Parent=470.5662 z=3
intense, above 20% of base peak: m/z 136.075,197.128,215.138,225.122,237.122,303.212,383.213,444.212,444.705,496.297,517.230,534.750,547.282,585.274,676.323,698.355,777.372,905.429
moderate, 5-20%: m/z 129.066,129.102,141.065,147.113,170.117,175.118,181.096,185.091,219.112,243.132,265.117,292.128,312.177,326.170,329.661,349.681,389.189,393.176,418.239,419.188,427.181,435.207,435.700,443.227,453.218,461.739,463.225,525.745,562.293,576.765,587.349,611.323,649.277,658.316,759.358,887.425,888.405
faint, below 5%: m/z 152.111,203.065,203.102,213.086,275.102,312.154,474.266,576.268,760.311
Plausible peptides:
1. ELVYQTEEDRK (almost certain, 99%)
Formula: C60H96N16O23
Monoisotopic mass: 1408.6834 Da
Backbone bonds with an ion: 9 of 10
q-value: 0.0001
Precursor neutral mass: 1408.677 Da
Stretches of unproven order: E1-L2
Ions assigned:
129.102 → y1-H2O+
136.075 → immonium Y
147.113 → y1+
152.111 → y2++
215.138 → a2+
225.122 → b2-H2O+
243.132 → b2+
292.128 → YQ internal
303.212 → y2+
329.661 → y5-H2O++
389.189 → y6++
393.176 → YQT internal
418.239 → y3+
444.212 → y7-H2O++
444.705 → y7-NH3++
453.218 → y7++
525.745 → y8-H2O++
534.750 → y8++
547.282 → y4+
658.316 → y5-H2O+
676.323 → y5+
759.358 → y6-H2O+
777.372 → y6+
887.425 → y7-H2O+
888.405 → y7-NH3+
905.429 → y7+
Apparently also in the isolation window: ELSDIAHR [z=2] - y1+ 175.118, y2+ 312.177, y3+ 383.213, y4+ 496.297, y5+ 611.323, y6+ 698.355

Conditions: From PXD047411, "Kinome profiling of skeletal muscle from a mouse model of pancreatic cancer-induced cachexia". Derived from Mus musculus. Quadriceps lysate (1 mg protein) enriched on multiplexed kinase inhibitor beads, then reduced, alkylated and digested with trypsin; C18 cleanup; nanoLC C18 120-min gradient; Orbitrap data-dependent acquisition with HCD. Digestion: trypsin. The instrument was Q Exactive HF, and the fragmentation method was HCD.